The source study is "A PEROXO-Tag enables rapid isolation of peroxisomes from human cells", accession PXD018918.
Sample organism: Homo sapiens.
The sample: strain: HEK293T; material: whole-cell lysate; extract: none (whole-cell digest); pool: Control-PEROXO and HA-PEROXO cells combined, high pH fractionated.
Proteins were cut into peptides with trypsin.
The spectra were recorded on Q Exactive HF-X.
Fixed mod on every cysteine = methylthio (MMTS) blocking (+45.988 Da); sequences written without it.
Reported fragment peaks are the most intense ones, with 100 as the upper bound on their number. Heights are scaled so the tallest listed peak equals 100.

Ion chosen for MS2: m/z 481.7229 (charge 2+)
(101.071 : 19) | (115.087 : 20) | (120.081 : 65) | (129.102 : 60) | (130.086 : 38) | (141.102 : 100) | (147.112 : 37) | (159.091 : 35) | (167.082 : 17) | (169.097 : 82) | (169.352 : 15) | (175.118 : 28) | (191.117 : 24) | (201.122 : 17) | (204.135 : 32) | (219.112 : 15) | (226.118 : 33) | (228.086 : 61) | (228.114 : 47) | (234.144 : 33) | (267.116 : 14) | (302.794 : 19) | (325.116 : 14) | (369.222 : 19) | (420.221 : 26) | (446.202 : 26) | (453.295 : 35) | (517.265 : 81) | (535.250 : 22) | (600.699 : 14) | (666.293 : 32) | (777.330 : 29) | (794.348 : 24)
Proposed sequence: APQMDWSK [99%]
Mass error: -1.6 ppm
Intensity explained: 53%
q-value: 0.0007
Protein match: Na(+)/H(+) exchange regulatory cofactor NHE-RF1 (NHERF1, O14745)
Location: 343-350
Taxon: Homo sapiens
Stretches of unproven order: none
What each peak is: [(101.07, "imm Q"), (129.10, "y1-H2O"), (130.09, "y1-NH3"), (141.10, "a2"), (147.11, "y1"), (159.09, "imm W"), (169.10, "b2"), (226.12, "internal-PQ"), (234.14, "y2"), (420.22, "y3"), (446.20, "y7(2+)"), (535.25, "y4"), (666.29, "y5"), (777.33, "y6-NH3"), (794.35, "y6")]